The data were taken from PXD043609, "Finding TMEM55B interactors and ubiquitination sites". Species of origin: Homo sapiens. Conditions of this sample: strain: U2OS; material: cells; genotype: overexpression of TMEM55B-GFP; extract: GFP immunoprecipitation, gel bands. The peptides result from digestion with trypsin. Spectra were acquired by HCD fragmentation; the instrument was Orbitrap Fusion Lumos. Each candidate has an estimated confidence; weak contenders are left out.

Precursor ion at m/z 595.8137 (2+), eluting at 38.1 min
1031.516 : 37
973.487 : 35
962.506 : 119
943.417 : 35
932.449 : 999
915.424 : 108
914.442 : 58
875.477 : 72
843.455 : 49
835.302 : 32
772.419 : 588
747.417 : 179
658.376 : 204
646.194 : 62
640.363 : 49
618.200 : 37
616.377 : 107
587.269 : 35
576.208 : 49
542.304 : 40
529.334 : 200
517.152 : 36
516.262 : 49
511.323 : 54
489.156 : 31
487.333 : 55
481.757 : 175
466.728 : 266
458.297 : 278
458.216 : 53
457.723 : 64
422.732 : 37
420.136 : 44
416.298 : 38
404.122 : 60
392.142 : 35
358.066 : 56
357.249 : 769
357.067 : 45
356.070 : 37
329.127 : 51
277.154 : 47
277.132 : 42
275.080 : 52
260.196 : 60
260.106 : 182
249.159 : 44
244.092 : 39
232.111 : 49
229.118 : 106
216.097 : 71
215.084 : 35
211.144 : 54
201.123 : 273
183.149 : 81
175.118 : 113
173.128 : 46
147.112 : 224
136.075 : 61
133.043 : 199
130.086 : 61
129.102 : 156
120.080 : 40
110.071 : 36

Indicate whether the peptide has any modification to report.
No, nothing to report.

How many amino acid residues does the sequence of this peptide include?
It has 10 residues.

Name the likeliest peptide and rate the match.
#1 DLSQMEALKR | 0.99

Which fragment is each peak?
y1: 175.118
y3: 416.298
y4: 487.333
y5: 616.377
y6: 747.417
y7: 875.477
y8: 962.506
y8^2: 481.757
b2: 229.118
a2: 201.123

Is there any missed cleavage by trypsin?
Yes, 1; the enzyme did not cut after K9.

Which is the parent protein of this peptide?
Dysferlin (DYSF, O75923), residues 1049 to 1058.

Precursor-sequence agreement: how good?
The calculated value is m/z 595.8135, and the resulting error is +0.3 ppm.